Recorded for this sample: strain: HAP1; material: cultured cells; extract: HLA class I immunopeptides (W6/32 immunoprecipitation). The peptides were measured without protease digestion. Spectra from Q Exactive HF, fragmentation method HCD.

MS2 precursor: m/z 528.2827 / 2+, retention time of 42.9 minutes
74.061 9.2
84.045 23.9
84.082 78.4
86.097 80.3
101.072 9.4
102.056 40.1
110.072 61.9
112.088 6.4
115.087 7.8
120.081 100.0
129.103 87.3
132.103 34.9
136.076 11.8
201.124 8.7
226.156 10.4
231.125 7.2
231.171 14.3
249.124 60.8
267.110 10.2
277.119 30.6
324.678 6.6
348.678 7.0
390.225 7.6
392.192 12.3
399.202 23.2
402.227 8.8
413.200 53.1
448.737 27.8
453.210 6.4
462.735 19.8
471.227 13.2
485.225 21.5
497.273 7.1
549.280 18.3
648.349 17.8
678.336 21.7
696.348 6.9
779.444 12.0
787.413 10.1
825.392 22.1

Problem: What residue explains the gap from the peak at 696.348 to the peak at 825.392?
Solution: Observed difference: 129.044. Matching residue: glutamate (E). Residue mass: 129.043.

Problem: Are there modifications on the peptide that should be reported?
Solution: No, there is none to report.

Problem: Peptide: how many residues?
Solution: Peptide length = 9 residues.

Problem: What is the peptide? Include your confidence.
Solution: FEGPKHEVL
Match confidence: 99%

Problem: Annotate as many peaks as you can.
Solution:
mz,ion
120.08,immonium F
86.10,immonium L/I
84.08,immonium K-NH3
110.07,immonium H
249.12,a2
413.20,b7^2
102.06,immonium E
132.10,y1
277.12,b2
84.05,immonium E-H2O
825.39,b7
678.34,b6-H2O
462.74,b8^2
231.17,y2
779.44,y7
226.16,internal-PK
267.11,internal-HE
390.23,y7^2
497.27,y4
348.68,b6^2
696.35,b6